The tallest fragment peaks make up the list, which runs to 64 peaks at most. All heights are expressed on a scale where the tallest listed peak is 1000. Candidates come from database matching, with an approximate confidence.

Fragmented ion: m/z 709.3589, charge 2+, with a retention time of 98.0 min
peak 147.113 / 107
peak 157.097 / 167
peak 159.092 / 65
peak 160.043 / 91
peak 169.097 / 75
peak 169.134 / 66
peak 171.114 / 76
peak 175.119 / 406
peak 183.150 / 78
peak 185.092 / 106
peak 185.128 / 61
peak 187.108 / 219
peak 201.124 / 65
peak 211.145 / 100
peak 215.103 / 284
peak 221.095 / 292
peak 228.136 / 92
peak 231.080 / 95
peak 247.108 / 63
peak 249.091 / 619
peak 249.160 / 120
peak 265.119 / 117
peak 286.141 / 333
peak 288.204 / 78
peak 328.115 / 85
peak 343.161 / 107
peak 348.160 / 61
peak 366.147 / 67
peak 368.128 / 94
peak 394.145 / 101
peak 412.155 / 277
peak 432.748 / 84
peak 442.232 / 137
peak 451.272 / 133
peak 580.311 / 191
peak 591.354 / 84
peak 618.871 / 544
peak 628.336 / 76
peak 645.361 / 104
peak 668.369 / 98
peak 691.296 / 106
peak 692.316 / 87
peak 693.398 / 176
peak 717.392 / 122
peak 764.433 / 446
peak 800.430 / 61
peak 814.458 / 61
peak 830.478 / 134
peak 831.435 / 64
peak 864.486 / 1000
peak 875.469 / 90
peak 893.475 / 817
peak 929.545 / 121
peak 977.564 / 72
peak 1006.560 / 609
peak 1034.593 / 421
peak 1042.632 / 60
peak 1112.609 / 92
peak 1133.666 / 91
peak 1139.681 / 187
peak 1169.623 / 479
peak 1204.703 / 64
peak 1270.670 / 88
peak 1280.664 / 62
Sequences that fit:
1. M[Oxidation]TYIEAIEYLR [confident, 99%]
PTMs: oxidation on M1; Theoretical neutral mass: 1416.6959 Da; Mass error: +5.2 ppm; Intensity explained: 46%; Bonds covered: 10 of 10; From protein: Asparagine--tRNA ligase, cytoplasmic (A0A8R2AHG8); Protein positions: 397-407; Measured neutral mass: 1416.703 Da
Fragment matches: 175.119 [y1], 185.092 [b2-CH4SO], 185.128 [int. AI], 221.095 [a2], 231.080 [b2-H2O], 247.108 [int. TY-H2O], 249.091 [b2], 265.119 [int. TY], 288.204 [y2], 348.160 [b3-CH4SO], 394.145 [b3-H2O], 412.155 [b3], 451.272 [y3], 580.311 [y4], 693.398 [y5], 764.433 [y6], 875.469 [y7-H2O], 893.475 [y7], 1006.560 [y8], 1169.623 [y9], 1270.670 [y10]

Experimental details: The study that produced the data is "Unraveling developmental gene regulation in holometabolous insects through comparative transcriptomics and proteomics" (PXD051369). Material from Bombyx mori was analysed. Conditions of this sample: material: whole animal; time: pupa, day 3 post-pupation; stage: pupa. enzyme=trypsin. Acquisition details: instrument Orbitrap Exploris 480, fragmentation HCD.